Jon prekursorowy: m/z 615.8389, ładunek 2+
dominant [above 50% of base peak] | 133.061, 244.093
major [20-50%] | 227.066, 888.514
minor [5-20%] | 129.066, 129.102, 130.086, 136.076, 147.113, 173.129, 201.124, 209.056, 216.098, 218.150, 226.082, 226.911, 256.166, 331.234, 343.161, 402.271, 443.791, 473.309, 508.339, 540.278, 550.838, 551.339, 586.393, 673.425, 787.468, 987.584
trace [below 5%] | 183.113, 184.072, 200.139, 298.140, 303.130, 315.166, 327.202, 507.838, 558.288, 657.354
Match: DQVTNSIAALAK 99%
Elemental formula: C52H91N15O19
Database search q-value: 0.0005
Neutral mass: 1229.663 Da
Peak labels:
  129.102 y1-H2O
  130.086 y1-NH3
  147.113 y1
  200.139 y2-H2O
  201.124 y2-NH3
  216.098 a2
  218.150 y2
  226.082 b2-H2O
  227.066 b2-NH3
  244.093 b2
  256.166 int. IAA
  303.130 int. TNS
  315.166 a3
  327.202 int. AALA
  331.234 y3
  343.161 b3
  402.271 y4
  473.309 y5
  586.393 y6
  673.425 y7
  787.468 y8
  888.514 y9
  987.584 y10

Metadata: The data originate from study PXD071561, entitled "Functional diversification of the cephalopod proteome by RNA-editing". This one is from Doryteuthis pealeii. The sample was digested using trypsin. Instrument and fragmentation method: Orbitrap Exploris 480, HCD.